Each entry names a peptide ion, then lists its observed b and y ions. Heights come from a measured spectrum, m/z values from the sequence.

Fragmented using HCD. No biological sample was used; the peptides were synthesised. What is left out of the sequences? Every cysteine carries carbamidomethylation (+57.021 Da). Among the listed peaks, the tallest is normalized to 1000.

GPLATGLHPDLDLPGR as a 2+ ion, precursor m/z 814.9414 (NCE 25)
155.081 [30] (b2)
175.119 [114] (y1)
268.166 [74] (b3)
329.193 [216] (y3)
339.203 [72] (b4)
442.277 [669] (y4)
497.272 [31] (b6)
510.267 [29] (y9^2)
557.304 [42] (y5)
566.809 [28] (y10^2)
595.320 [101] (y11^2)
610.356 [113] (b7)
645.844 [186] (y12^2)
670.388 [163] (y6)
681.362 [275] (y13^2)
737.904 [74] (y14^2)
747.415 [719] (b8)
882.468 [1000] (y8)
959.495 [87] (b10)
1019.527 [510] (y9)
1132.611 [95] (y10)
1187.605 [473] (b12)
1189.632 [219] (y11)
1290.680 [127] (y12)
1300.690 [147] (b13)

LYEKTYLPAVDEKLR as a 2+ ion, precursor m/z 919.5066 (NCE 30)
175.119 [33] (y1)
277.155 [153] (b2)
288.203 [11] (y2)
406.197 [86] (b3)
416.298 [34] (y3)
464.267 [15] (y8^2)
520.809 [4] (y9^2)
534.292 [73] (b4)
545.341 [118] (y4)
602.340 [6] (y10^2)
635.340 [152] (b5)
652.864 [11] (y11^2)
660.367 [42] (y5)
716.912 [119] (y12^2)
759.436 [22] (y6)
781.433 [68] (y13^2)
798.403 [90] (b6)
830.473 [31] (y7)
862.965 [40] (y14^2)
911.487 [165] (b7)
927.526 [1000] (y8)
1008.540 [4] (b8)
1040.610 [247] (y9)
1079.577 [4] (b9)
1178.646 [7] (b10)
1203.673 [272] (y10)
1293.672 [7] (b11)
1304.721 [329] (y11)
1432.816 [39] (y12)
1561.858 [26] (y13)
1663.894 [3] (b14)

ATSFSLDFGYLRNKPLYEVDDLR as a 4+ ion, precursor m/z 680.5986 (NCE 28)
173.092 [295] (b2)
175.119 [138] (y1)
288.203 [702] (y2)
403.230 [44] (y3)
518.257 [63] (y4)
560.288 [121] (y9^2)
617.325 [135] (y5)
624.335 [97] (y10^2)
666.686 [120] (y16^3)
681.357 [1000] (y11^2)
705.029 [168] (y17^3)
742.723 [175] (y18^3)
746.368 [117] (y6)
759.407 [61] (y12^2)
771.734 [566] (y19^3)
815.949 [80] (y13^2)
820.757 [265] (y20^3)
849.436 [96] (b15^2)
849.767 [248] (y21^3)
909.431 [149] (y7)
925.992 [178] (y15^2)
999.526 [90] (y16^2)
1057.039 [190] (y17^2)
1113.581 [91] (y18^2)
1119.568 [163] (y9)
1157.097 [158] (y19^2)

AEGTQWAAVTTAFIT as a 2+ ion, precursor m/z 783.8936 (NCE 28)
120.066 [167] (y1)
201.087 [223] (b2)
233.150 [1000] (y2)
359.156 [116] (b4)
380.218 [206] (y3)
487.215 [166] (b5)
653.350 [269] (y6)
673.294 [273] (b6)
744.331 [375] (b7)
815.368 [389] (b8)
914.437 [731] (b9)
1015.484 [211] (b10)
1116.532 [162] (b11)
1187.569 [984] (b12)
1334.638 [688] (b13)

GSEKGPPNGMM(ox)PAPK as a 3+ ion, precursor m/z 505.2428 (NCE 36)
145.061 [109] (b2)
147.113 [229] (y1)
206.631 [21] (y4^2)
244.166 [1000] (y2)
278.640 [88] (b6^2)
315.203 [104] (y3)
327.166 [45] (b7^2)
384.188 [32] (b8^2)
402.198 [134] (b4)
412.255 [579] (y4)
459.220 [476] (b5)
556.273 [257] (b6)
559.291 [173] (y5)
690.331 [42] (y6)
747.353 [247] (y7)
824.390 [36] (b9)
861.396 [39] (y8)

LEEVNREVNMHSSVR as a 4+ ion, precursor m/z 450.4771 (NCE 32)
175.119 [186] (y1)
243.134 [175] (b2)
274.187 [14] (y2)
293.159 [338] (y5^2)
358.679 [106] (y6^2)
361.219 [156] (y3)
415.701 [87] (y7^2)
443.554 [46] (y11^3)
448.251 [1000] (y4)
465.235 [55] (y8^2)
471.245 [18] (b4)
476.577 [155] (y12^3)
519.591 [529] (y13^3)
542.263 [19] (b14^3)
562.606 [432] (y14^3)
585.310 [631] (y5)
664.828 [211] (y11^2)
714.362 [261] (y12^2)
716.351 [157] (y6)
778.884 [68] (y13^2)
830.394 [128] (y7)
843.405 [20] (y14^2)

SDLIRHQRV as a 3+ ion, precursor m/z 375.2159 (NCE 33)
203.066 [196] (b2)
270.156 [64] (y4^2)
274.187 [50] (y2)
348.207 [198] (y5^2)
402.246 [148] (y3)
404.749 [584] (y6^2)
461.291 [1000] (y7^2)
518.804 [674] (y8^2)
539.305 [331] (y4)

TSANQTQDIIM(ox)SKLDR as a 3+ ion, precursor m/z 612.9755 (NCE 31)
175.119 [247] (y1)
189.087 [445] (b2)
202.119 [16] (y3^2)
260.124 [27] (b3)
290.146 [80] (y2)
309.682 [20] (y5^2)
374.167 [94] (b4)
383.200 [82] (y6^2)
403.230 [128] (y3)
439.742 [165] (y7^2)
496.284 [208] (y8^2)
502.226 [88] (b5)
531.325 [62] (y4)
553.797 [256] (y9^2)
617.827 [367] (y10^2)
618.357 [311] (y5)
668.350 [1000] (y11^2)
732.380 [380] (y12^2)
765.392 [293] (y6)
789.401 [478] (y13^2)
824.920 [542] (y14^2)
846.359 [35] (b8)
868.436 [178] (y15^2)
878.476 [329] (y7)
991.560 [97] (y8)
1106.587 [169] (y9)
1234.646 [86] (y10)
1335.694 [82] (y11)

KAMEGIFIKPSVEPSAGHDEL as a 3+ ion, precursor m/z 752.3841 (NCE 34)
132.102 [41] (y1)
200.139 [120] (b2)
331.180 [158] (b3)
460.222 [99] (b4)
513.230 [308] (y4)
517.244 [77] (b5)
558.318 [54] (b10^2)
570.252 [270] (y5)
619.288 [151] (y12^2)
630.328 [455] (b6)
641.289 [175] (y6)
683.336 [107] (y13^2)
715.889 [31] (b13^2)
728.321 [145] (y7)
777.396 [468] (b7)
825.374 [1000] (y8)
871.961 [21] (b17^2)
890.480 [417] (b8)
898.465 [36] (y17^2)
954.416 [101] (y9)
962.986 [26] (y18^2)
1018.575 [104] (b9)
1053.485 [75] (y10)
1140.517 [96] (y11)
1237.570 [275] (y12)
1365.664 [44] (y13)

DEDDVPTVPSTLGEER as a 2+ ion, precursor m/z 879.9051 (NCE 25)
175.119 [21] (y1)
245.077 [74] (b2)
360.104 [43] (b3)
475.131 [319] (b4)
490.226 [27] (y4)
574.199 [234] (b5)
593.309 [159] (y11^2)
772.300 [29] (b7)
871.368 [99] (b8)
888.442 [579] (y8)
987.511 [37] (y9)
1088.558 [38] (y10)
1185.611 [1000] (y11)
1284.679 [22] (y12)